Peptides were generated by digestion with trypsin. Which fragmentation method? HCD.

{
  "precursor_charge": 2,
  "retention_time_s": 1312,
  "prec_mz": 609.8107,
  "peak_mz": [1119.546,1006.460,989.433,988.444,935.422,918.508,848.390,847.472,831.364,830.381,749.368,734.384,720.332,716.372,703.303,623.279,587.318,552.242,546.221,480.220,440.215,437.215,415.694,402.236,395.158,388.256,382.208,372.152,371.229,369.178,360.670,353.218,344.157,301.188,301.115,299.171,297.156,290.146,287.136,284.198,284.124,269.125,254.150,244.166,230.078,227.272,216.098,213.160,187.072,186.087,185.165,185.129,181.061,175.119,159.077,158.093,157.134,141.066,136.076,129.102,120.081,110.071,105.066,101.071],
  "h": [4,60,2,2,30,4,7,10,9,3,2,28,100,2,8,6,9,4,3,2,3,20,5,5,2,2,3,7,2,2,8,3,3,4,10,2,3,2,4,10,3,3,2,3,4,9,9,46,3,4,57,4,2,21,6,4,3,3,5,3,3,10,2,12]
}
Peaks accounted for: 101.071 imm Q | 120.081 imm F | 141.066 int(AS-H2O) | 157.134 int(LA-CO) | 158.093 y1-NH3 | 159.077 int(AS) | 175.119 y1 | 185.129 int(LA) | 185.165 a2 | 187.072 int(AD) | 213.160 b2 | 216.098 int(SQ) | 269.125 int(ASQ-H2O) | 284.124 int(PAD) | 284.198 b3 | 287.136 int(ASQ) | 290.146 y2 | 297.156 int(QPA) | 353.218 b4-H2O | 360.670 y6²⁺ | 371.229 b4 | 415.694 y7-H2O²⁺ | 437.215 y3 | 546.221 int(PADFD) | 552.242 y4 | 623.279 y5 | 703.303 y6-NH3 | 720.332 y6 | 830.381 y7-H2O | 831.364 y7-NH3 | 848.390 y7 | 935.422 y8 | 988.444 y9-H2O | 989.433 y9-NH3 | 1006.460 y9 | 1119.546 y10
Matches:
  VLASQPADFDR [high, 99%]
Elemental formula: C53H83N15O18; Bonds covered: 10 of 10; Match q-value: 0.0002; Measured neutral mass: 1217.607 Da; Order not shown by the fragments: none